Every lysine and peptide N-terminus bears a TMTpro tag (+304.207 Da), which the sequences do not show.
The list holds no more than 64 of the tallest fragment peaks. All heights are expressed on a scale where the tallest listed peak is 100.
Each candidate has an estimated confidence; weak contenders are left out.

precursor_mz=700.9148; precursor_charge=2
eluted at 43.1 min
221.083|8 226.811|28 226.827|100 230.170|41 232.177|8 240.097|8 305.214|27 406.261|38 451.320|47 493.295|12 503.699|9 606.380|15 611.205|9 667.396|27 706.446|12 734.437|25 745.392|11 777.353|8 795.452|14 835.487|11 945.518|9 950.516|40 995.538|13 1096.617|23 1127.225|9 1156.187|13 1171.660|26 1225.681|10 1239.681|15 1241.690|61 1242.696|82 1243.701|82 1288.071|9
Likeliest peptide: TSLQTDK
Confidence in the match: 0.99
Other candidates: none found
PTMs: only the fixed ones
Calculated mass: 1399.8168 Da
Error: -1.2 ppm
Share of listed intensity explained: 31%
Bonds covered: 6 of 6
Observed mass: 1399.815 Da
Fragment matches: y1 451.320 | y3 667.396 | y4 795.452 | b1 406.261 | b2 493.295 | b3 606.380 | b4 734.437 | b5 835.487 | b6 950.516 | a4 706.446 | tag ion 305.214

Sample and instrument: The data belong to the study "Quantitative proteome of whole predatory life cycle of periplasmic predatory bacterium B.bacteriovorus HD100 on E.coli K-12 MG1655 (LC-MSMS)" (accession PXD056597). The sample was taken from Bdellovibrio bacteriovorus HD100. Sample details: strain: HD100 and K-12 MG1655; material: cell pellet; genotype: wild type; medium: Ca/HEPES buffer. Peptides were generated by digestion with trypsin. Run on Orbitrap Fusion Lumos.